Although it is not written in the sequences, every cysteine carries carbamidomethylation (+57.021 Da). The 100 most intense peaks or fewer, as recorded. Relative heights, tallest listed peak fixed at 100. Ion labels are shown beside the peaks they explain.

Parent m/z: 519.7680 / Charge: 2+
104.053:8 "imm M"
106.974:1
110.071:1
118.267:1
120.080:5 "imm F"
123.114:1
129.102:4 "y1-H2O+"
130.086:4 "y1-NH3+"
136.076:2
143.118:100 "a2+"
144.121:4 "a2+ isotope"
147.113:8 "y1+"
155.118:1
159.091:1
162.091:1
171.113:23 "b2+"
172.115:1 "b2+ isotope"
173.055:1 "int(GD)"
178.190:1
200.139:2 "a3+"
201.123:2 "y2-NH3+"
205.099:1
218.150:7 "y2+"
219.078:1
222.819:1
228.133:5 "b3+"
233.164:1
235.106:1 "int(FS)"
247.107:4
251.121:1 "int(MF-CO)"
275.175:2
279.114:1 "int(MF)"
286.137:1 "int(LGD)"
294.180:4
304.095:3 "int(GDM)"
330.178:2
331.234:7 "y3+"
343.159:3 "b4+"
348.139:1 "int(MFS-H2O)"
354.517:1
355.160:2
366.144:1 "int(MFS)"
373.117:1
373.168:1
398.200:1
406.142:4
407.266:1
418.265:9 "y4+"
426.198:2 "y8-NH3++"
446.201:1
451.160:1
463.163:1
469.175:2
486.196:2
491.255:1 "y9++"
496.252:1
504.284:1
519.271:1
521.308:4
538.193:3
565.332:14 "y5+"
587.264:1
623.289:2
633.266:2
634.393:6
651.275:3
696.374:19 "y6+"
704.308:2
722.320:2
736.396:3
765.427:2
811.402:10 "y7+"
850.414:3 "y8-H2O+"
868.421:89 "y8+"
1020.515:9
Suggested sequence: GLGDMFSLAK
Conf.: secure
Mods: none | Mass error: -0.1 ppm | Share of listed intensity explained: 80% | Bonds covered: 9 of 9 | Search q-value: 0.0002 | Order not fixed by the main ion series: none

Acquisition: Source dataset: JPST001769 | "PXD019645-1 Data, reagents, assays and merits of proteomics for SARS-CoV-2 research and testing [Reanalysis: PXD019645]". Enzymatic digestion was performed using trypsin. Source instrument: Orbitrap Fusion Lumos.